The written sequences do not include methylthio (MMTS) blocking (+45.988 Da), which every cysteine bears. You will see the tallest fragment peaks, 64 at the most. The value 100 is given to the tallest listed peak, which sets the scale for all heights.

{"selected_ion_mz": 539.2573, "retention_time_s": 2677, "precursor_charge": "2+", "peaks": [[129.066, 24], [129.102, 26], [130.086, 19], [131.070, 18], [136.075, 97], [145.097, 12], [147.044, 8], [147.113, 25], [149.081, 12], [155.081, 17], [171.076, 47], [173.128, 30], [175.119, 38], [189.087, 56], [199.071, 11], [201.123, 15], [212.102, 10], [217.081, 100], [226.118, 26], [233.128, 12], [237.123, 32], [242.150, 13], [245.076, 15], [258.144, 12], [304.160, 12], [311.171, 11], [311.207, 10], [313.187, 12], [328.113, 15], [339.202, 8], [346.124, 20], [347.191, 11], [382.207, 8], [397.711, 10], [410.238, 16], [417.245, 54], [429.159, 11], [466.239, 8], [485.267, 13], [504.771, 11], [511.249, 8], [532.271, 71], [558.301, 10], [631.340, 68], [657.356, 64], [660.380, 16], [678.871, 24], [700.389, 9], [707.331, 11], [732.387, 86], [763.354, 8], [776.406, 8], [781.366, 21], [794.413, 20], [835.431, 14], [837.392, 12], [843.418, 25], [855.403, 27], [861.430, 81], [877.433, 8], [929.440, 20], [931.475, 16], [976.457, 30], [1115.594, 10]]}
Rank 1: TDETVDLER (confidence 0.99)
Modifications: none
Formula: C43H72N12O20
Mass error: +1.4 ppm
Bond coverage: 8 of 8
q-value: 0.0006
Source protein: Plasma membrane ATPase (AXG93_3856s1110, A0A176VXJ0)
Species: Marchantia polymorpha
Measured neutral mass: 1076.500 Da
Residues whose order the peaks leave open: none
Fragment annotation: y1 = 175.119, y2 = 304.160, y3 = 417.245, y4 = 532.271, y5 = 631.340, y6 = 732.387, y7 = 861.430, y8 = 976.457, b2 = 217.081, b3 = 346.124, y7-H2O = 843.418, b2-H2O = 199.071, b3-H2O = 328.113, b4-H2O = 429.159, a2 = 189.087, internal TV-CO = 173.128, internal TV = 201.123, internal DE = 245.076

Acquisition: The sample was sourced from Marchantia polymorpha. The enzyme used for digestion was trypsin. Instrument used: Orbitrap Exploris 480. Fragmentation used: HCD.